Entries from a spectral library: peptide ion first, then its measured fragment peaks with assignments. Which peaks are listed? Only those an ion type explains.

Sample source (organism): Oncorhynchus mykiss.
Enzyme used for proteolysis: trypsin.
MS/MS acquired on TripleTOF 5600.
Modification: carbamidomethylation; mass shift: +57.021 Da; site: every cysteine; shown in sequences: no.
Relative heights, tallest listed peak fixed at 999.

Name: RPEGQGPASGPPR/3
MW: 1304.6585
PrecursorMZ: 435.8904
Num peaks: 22
226.12 38 internal GPA
254.16 70 b2
272.18 49 y2
341.18 122 y7²⁺
361.69 173 b7²⁺
365.20 51 b3-H2O
369.22 280 y3
369.70 58 y8²⁺
397.19 91 b8²⁺
426.24 460 y4
429.89 138 precursor-H2O³⁺
440.23 119 b4
513.28 999 y5
568.29 290 b5
584.31 252 y6
608.28 119 b6-NH3
625.30 727 b6
681.37 106 y7
738.39 74 y8
765.40 70 a8
793.38 80 b8
880.42 103 b9
Confidence: very strong

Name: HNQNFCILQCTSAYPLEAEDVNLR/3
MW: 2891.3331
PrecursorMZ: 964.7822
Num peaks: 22
211.15 120 internal PL
242.15 61 internal LQ
252.10 45 b2
380.17 45 b3
385.22 45 y3-NH3
402.24 60 y3
501.32 168 y4
578.31 78 y10²⁺
616.34 90 y5
641.27 196 b5
655.30 124 internal PLEAED
658.29 105 b10²⁺
801.30 184 b6
816.43 225 y7
914.40 301 b7
945.46 228 y8
1027.47 152 b8
1138.53 45 b9-NH3
1155.61 999 y10
1315.57 45 b10
1318.67 255 y11
1389.71 45 y12
Confidence: very strong

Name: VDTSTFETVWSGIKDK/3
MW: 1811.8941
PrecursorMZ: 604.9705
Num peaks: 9
215.10 527 b2
390.23 530 y3
833.44 713 y7
857.41 471 y15²⁺
932.52 177 y8
1033.58 581 y9
1162.61 651 y10
1309.70 58 y11
1598.81 999 y14
Confidence: very strong